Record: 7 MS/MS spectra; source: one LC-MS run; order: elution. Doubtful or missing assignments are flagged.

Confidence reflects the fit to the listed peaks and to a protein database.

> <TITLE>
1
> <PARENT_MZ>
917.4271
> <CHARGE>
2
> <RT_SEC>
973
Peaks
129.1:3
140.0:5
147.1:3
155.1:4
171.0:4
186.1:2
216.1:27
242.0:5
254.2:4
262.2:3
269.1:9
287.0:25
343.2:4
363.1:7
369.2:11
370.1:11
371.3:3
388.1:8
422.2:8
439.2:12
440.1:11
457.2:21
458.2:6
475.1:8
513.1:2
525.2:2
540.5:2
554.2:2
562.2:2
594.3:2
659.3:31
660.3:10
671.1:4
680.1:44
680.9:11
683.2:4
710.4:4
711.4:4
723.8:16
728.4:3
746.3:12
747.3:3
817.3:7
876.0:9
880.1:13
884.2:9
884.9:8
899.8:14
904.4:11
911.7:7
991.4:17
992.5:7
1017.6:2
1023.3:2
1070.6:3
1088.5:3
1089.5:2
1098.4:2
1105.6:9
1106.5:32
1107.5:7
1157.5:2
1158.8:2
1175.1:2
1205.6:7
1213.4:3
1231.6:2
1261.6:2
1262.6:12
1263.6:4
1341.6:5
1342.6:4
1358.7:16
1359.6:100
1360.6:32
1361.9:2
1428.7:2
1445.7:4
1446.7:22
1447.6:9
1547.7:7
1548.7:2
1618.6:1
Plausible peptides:
#1 TNATSPGVN(deam)SSASPQATDK: 98%
Source protein: SLIT-ROBO Rho GTPase-activating protein 2 (Srgap2, Q91Z67) | Protein's organism: Mus musculus | Order not fixed by the main ion series: T1-N2, Q15-A16
Labelled peaks:
  147.1 y1
  262.2 y2
  363.1 y3
  562.2 y5
  659.3 y6
  746.3 y7
  817.3 y8
  904.4 y9
  991.4 y10
  1106.5 y11
  1205.6 y12
  1262.6 y13
  1359.6 y14
  680.1 y14^2
  1446.7 y15
  723.8 y15^2
  1547.7 y16
  216.1 b2
  287.0 b3
  388.1 b4
  475.1 b5
  129.1 y1-18
  594.3 y12-18^2
  1341.6 y14-18
  1428.7 y15-18
  269.1 b3-18
  457.2 b5-18
  554.2 b6-18
  710.4 b8-18
  1157.5 b13-18
  660.3 y6 iso1
  747.3 y7 iso1
  992.5 y10 iso1
  1107.5 y11 iso1
  1263.6 y13 iso1
  1360.6 y14 iso1
  1447.6 y15 iso1
  1548.7 y16 iso1

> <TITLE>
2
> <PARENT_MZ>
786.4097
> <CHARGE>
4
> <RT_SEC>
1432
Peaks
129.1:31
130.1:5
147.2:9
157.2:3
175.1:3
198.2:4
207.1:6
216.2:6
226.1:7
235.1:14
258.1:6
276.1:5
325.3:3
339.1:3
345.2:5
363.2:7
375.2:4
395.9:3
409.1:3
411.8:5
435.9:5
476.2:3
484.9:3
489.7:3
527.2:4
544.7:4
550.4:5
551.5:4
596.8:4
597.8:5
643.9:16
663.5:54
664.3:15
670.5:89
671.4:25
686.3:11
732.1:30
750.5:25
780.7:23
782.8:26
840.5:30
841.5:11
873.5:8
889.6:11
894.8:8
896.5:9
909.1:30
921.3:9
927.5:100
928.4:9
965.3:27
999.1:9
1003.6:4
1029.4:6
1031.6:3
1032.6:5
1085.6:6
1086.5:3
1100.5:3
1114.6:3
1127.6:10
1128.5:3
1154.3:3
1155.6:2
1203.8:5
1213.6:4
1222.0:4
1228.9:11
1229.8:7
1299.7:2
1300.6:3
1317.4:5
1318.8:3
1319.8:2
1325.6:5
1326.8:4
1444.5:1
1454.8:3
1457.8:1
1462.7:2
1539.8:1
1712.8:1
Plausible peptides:
#1 M(ox)SKPGAISTPVKHVDDHPPKAVEEVTVEK selected as M+1: 99%
Source protein: Tight junction protein 1 (Tjp1, P39447) | Protein's organism: Mus musculus | Order not fixed by the main ion series: P4-T9, P10-V11, V14-D15, P19-K20, A21-V25
Labelled peaks:
  147.2 y1
  276.1 y2
  375.2 y3
  476.2 y4
  1003.6 y9
  1228.9 y11
  663.5 y12^2
  896.5 y16^2
  965.3 y17^2
  643.9 y17^3
  1029.4 y18^2
  927.5 y26^3
  999.1 y28^3
  235.1 b2
  363.2 b3
  889.6 b9
  1085.6 b11
  1213.6 b12
  782.8 b15^2
  840.5 b16^2
  909.1 b17^2
  129.1 y1-18
  780.7 y14-18^2
  345.2 b3-18
  207.1 a2
  1086.5 b11 iso1
  1229.8 y11 iso1

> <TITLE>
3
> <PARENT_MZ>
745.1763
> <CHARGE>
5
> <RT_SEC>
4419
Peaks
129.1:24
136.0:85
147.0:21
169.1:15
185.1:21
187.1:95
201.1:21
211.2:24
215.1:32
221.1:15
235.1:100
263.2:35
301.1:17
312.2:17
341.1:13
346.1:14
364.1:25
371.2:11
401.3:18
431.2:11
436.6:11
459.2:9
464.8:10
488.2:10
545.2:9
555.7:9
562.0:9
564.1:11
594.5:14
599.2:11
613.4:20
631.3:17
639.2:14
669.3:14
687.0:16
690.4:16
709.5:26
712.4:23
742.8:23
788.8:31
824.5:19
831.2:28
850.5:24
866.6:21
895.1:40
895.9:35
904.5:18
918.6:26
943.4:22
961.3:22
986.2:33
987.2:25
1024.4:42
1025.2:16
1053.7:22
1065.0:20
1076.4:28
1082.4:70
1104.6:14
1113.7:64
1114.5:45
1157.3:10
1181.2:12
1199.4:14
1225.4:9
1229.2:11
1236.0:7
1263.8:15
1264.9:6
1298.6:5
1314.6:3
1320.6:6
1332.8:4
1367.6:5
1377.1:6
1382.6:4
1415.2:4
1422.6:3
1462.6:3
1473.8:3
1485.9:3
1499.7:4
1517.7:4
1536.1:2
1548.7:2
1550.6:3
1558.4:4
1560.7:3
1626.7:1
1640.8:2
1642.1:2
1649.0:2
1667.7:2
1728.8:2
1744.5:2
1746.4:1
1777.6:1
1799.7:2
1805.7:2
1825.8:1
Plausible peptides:
#1 YVTLSSNGFLLYHPSINDYIHSTHGKEMDLLR selected as M+1: 90%
#2 YVTLSSN(deam)GFLLYHPSINDYIHSTHGKEMDLLR: 5%
Deamidation and a 13C precursor both add about 1 Da.
Source protein: Arf-GAP with GTPase, ANK repeat and PH domain-containing protein 2 (Agap2, Q3UHD9) | Protein's organism: Mus musculus | Order not fixed by the main ion series: Y1-V2, L4-S5, G8-F9, S15-D18, Y19-I20, H21-S22, T23-H24, K26-D29, L30-R32
Labelled peaks, assuming the first:
  401.3 y3
  201.1 y3^2
  904.5 y7
  961.3 y8
  1199.4 y10
  712.4 y12^2
  850.5 y14^2
  1065.0 y18^2
  1113.7 y19^2
  742.8 y19^3
  788.8 y20^3
  1263.8 y21^2
  1320.6 y22^2
  1377.1 y23^2
  986.2 y25^3
  1536.1 y26^2
  1024.4 y26^3
  263.2 b2
  364.1 b3
  564.1 b5
  943.4 y8-18
  1104.6 y19-18^2
  1367.6 y23-18^2
  346.1 b3-18
  459.2 b4-18
  235.1 a2
  1082.4 b10 or y28^3
  136.0 imm Y

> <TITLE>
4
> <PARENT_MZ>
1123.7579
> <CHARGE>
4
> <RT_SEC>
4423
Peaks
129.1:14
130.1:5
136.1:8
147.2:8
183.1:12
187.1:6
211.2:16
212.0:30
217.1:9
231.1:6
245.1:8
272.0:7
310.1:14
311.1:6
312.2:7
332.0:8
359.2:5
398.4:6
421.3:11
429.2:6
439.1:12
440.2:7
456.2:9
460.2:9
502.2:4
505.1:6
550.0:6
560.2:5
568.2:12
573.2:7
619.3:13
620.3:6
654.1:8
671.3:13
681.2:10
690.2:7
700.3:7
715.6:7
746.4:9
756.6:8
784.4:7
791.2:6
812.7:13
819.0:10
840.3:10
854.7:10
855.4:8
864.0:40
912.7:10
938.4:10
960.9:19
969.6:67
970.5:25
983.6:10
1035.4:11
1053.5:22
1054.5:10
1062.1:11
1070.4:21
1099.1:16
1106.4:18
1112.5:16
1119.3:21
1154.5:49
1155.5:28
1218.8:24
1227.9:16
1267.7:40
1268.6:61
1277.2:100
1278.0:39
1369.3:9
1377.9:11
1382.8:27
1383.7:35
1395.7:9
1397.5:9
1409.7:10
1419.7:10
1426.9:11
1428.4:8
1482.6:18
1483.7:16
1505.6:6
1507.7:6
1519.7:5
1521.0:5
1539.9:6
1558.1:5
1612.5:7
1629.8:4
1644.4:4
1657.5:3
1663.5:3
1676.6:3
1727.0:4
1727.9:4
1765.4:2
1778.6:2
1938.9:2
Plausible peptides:
#1 SPSTESQLMSKGDADTKDESEETVPN(deam)PFSQLTDQELEEYK selected as M+1: 70%
#2 SPSTESQLMSKGDADTKDESEETVPNPFSQLTDQELEEYK selected as M+2: 15%
Deamidation and a 13C precursor both add about 1 Da.
Source protein: Beta-adducin (Add2, Q9QYB8) | Protein's organism: Mus musculus
Labelled peaks, assuming the first:
  147.2 y1
  310.1 y2
  439.1 y3
  568.2 y4
  681.2 y5
  938.4 y7
  1053.5 y8
  1154.5 y9
  1267.7 y10
  1395.7 y11
  1482.6 y12
  864.0 y14^2
  1938.9 y16
  272.0 b3
  502.2 b5
  1112.5 b21^2
  1277.2 b24^2
  1505.6 b28^2
  129.1 y1-18
  1035.4 y8-18
  700.3 b7-17
  1539.9 b29-18^2
  1227.9 b23^2 or b34^3
  1419.7 b14 or y24-18^2
  1119.3 parent-18^4
  136.1 imm Y
  1054.5 y8 iso1
  1155.5 y9 iso1
  1483.7 y12 iso1

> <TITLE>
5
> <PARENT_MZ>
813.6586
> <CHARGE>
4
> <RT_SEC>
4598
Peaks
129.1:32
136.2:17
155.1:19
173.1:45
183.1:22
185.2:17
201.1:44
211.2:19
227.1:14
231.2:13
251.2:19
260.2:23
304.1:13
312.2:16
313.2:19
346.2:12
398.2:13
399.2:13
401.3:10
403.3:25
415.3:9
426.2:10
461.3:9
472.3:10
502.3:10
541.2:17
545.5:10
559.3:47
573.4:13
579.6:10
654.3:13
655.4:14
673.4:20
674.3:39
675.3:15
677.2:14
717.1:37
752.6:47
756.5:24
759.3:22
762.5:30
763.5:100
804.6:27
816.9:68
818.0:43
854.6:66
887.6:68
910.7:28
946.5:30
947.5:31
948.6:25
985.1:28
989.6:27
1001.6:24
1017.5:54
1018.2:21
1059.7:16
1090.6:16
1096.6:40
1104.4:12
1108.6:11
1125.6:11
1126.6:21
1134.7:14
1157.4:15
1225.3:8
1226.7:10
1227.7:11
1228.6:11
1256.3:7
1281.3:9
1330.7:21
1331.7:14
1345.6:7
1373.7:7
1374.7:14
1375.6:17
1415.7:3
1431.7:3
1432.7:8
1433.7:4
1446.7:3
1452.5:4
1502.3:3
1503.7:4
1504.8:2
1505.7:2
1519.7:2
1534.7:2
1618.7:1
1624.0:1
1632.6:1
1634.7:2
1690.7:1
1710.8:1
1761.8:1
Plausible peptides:
#1 AEPSQLDIKVSDFGQMASGMNVDAGKAIELK selected as M+2: 90%
Source protein: Microtubule-associated protein 2 (Map2, P20357) | Protein's organism: Mus musculus | Order not fixed by the main ion series: A1-E2, S4-I8, S11-F13, G14-Q15, G19-M20, V22-D23, A24-K26, I28-E29, L30-K31
Labelled peaks:
  260.2 y2
  502.3 y4
  573.4 y5
  415.3 y8^2
  1157.4 y11
  579.6 y11^2
  1345.6 y13
  673.4 y13^2
  1432.7 y14
  717.1 y14^2
  1503.7 y15
  752.6 y15^2
  1634.7 y16
  910.7 y18^2
  1134.7 y22^2
  985.1 y28^3
  1017.5 y29^3
  201.1 b2
  854.6 b8
  541.2 b10^2
  1104.4 b21^2
  1374.7 b27^2
  129.1 y1-18
  1415.7 y14-17
  1125.6 y22-18^2
  183.1 b2-18
  173.1 a2
  1433.7 y14 iso1
  1504.8 y15 iso1

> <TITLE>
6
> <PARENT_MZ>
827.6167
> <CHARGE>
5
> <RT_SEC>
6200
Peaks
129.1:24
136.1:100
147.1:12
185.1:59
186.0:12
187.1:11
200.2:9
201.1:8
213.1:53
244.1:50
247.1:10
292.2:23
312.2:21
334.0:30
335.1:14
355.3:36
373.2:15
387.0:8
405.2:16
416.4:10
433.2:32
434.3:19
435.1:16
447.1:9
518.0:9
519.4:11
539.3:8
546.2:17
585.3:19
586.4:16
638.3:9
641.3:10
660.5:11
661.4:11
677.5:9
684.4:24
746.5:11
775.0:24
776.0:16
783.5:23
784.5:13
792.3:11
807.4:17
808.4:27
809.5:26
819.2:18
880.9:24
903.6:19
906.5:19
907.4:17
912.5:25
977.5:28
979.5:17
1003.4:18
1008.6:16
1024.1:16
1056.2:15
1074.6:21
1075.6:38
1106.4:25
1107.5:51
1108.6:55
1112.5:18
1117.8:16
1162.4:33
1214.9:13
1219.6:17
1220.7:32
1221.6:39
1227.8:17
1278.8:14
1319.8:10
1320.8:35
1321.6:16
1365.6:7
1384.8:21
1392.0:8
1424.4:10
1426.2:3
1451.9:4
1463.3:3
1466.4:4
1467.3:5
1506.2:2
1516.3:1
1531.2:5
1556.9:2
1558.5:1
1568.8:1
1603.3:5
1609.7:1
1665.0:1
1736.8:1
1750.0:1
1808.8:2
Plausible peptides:
#1 VLVLDDTNHERERLDQLFEMADQYQYQ(deam)VVLVEPK: 75%
#2 VLVLDDTNHERERLDQLFEMADQ(deam)YQYQVVLVEPK: 10%
Same sequence; the site is what is uncertain.
Source protein: 2',3'-cyclic-nucleotide 3'-phosphodiesterase (Cnp, P16330) | Protein's organism: Mus musculus
Labelled peaks, assuming the first:
  147.1 y1
  244.1 y2
  373.2 y3
  585.3 y5
  684.4 y6
  783.5 y7
  912.5 y8
  1075.6 y9
  906.5 y15^2
  213.1 b2
  312.2 b3
  903.6 b15^2
  1024.1 b17^2
  1162.4 b19^2
  775.0 b19^3
  1227.8 b20^2
  1320.8 b22^2
  880.9 b22^3
  1384.8 b23^2
  1466.4 b24^2
  1221.6 b30^3
  129.1 y1-18
  185.1 a2
  979.5 a9
  1108.6 a10
  136.1 imm Y
  784.5 y7 iso1

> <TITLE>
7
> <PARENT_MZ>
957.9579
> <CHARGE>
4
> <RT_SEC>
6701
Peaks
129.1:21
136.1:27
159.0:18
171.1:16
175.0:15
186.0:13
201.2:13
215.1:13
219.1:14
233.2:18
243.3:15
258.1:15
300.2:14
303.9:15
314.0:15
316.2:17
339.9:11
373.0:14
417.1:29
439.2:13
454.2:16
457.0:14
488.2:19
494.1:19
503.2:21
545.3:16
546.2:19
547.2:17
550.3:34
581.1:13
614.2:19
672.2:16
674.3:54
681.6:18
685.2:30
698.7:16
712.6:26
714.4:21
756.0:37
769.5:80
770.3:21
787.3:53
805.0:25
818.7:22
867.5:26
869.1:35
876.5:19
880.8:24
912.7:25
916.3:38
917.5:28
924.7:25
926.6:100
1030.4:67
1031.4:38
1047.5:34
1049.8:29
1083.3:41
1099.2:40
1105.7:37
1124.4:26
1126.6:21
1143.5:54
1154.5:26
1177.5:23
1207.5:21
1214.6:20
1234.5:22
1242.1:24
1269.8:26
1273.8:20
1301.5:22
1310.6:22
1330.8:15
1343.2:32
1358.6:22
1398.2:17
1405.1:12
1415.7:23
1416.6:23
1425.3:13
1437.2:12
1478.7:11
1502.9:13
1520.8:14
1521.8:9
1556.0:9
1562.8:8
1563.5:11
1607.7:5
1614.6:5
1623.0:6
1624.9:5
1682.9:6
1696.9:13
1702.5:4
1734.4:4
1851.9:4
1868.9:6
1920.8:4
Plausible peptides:
#1 SFNNHRPMDPEVIAQDIEATM(ox)NSALNELQELER selected as M+1: 99%
Source protein: SLIT-ROBO Rho GTPase-activating protein 2 (Srgap2, Q91Z67) | Protein's organism: Mus musculus | Order not fixed by the main ion series: S1-H5, R6-D9, P10-I13, A14-Q15, I17-E18
Labelled peaks:
  175.0 y1
  303.9 y2
  417.1 y3
  546.2 y4
  674.3 y5
  787.3 y6
  916.3 y7
  1030.4 y8
  1143.5 y9
  1214.6 y10
  1301.5 y11
  1415.7 y12
  1614.6 y28^2
  1099.2 b9
  550.3 b9^2
  769.5 b13^2
  869.1 b15^2
  1851.9 b16
  926.6 b16^2
  1047.5 b18^2
  1083.3 b19^2
  756.0 b20^3
  1207.5 b21^2
  1343.2 b24^2
  1124.4 b20-18^2
  805.0 b14^2 or b21^3
  917.5 y7 iso1
  1031.4 y8 iso1
  1416.6 y12 iso1

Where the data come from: Species sampled: Mus musculus. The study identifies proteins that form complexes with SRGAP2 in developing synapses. Sample conditions: strain: Swiss; material: brain synaptic membrane fraction; time: postnatal day 15; extract: co-immunoprecipitation, on-bead tryptic digest. Digestion was done with trypsin. Spectra from Orbitrap Fusion, fragmentation method HCD. Fragment masses are of low resolution, good to about 0.5 m/z.